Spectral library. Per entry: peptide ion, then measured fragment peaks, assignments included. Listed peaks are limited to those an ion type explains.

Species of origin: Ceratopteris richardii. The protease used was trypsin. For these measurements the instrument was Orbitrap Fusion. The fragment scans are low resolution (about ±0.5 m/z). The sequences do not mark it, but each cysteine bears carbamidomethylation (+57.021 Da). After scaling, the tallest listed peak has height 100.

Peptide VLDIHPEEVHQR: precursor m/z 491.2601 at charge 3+
185.18 9 a2
213.15 8 b2
328.23 3 b3
420.65 5 y10^3
447.80 6 y7^2
516.33 9 y8^2
572.91 10 y9^2
578.39 3 b5
630.43 100 y10^2
687.01 30 y11^2
894.36 3 y7
895.33 2 y7 13C
Reliability: 99%

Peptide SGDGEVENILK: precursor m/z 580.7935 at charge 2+
260.08 18 b3 or y2
428.19 23 b5-18
446.15 21 b5
487.31 19 y4
508.86 17 y9^2
545.15 33 b6
571.84 100 prec-18^2
616.35 52 y5
617.31 17 y5 13C
674.33 13 b7
715.39 77 y6
716.41 26 y6 13C
844.45 13 y7
884.33 10 b9-17
901.40 37 y8 or b9
1014.42 17 b10
Reliability: 99%